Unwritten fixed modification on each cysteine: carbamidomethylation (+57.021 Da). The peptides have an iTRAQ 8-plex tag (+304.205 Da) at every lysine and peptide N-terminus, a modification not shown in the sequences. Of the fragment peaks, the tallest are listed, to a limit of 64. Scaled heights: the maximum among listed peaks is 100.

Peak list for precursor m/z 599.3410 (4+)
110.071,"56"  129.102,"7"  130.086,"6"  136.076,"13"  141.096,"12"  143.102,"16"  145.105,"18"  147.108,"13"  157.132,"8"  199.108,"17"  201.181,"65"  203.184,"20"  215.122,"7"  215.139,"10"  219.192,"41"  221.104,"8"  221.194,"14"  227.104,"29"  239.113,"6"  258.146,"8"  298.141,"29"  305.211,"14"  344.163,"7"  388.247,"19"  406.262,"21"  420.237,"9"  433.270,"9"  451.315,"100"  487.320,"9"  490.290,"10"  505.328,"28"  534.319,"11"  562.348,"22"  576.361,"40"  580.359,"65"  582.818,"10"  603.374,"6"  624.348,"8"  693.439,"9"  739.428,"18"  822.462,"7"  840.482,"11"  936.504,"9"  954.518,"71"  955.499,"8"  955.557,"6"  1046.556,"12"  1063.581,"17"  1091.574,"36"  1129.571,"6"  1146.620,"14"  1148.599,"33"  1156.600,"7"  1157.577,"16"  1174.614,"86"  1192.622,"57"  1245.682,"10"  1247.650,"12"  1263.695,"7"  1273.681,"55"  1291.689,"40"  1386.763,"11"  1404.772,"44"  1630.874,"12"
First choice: TVAYTNHTVLPEALEK [99%]
Elemental formula: C94[13C]14H176N26[15N]2O32
Matched intensity: 67%
Bonds covered: 14 of 15
Precursor neutral mass: 2393.335 Da
Marked peaks:
110.07 H immonium
136.08 Y immonium
199.11 int PE-28
221.10 int HT-18
227.10 int PE
239.11 int HT
298.14 int PEA
305.21 cleaved tag
406.26 b1
451.32 y1
487.32 b2-18
505.33 b2
562.35 y2-18
576.36 b3
580.36 y2
693.44 y3
739.43 b4
822.46 b5-18
840.48 b5
936.50 b6-18
954.52 b6
1063.58 a7
1091.57 b7
1174.61 b8-18
1192.62 b8
1263.70 a9
1273.68 b9-18
1291.69 b9
1386.76 b10-18
1404.77 b10
1630.87 b12

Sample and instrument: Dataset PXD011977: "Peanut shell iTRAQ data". organism=Arachis hypogaea. The enzyme used for digestion was trypsin. The instrument was TripleTOF 5600.